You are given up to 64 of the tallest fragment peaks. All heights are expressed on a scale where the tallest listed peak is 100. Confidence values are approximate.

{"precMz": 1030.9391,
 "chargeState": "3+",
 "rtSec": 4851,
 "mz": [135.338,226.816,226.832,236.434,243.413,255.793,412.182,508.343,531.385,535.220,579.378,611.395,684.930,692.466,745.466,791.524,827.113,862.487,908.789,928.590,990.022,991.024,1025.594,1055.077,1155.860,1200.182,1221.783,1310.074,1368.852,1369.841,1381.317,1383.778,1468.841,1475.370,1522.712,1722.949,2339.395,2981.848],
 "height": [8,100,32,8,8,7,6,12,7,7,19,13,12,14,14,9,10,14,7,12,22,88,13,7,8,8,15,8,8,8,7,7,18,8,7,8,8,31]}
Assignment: (+304.21)-K(+304.21)LNSAVFPGGQGGPLMHVIAGK(+304.21), fairly high
Modifications: a TMTpro tag on the N-terminus, a TMTpro tag on K1 and a TMTpro tag on K22; Theoretical neutral mass: 3089.7994 Da; Precursor error: -1.3 ppm; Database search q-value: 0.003
Assignments: 508.343 = y2, 579.378 = y3, 611.395 = b6++, 684.930 = b7++, 692.466 = y4, 928.590 = y6, 1055.077 = y19-H2O++, 1200.182 = b18++, 1221.783 = b6, 1368.852 = b7

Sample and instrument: Proteins were proteolysed with trypsin. Spectra from Orbitrap Fusion Lumos.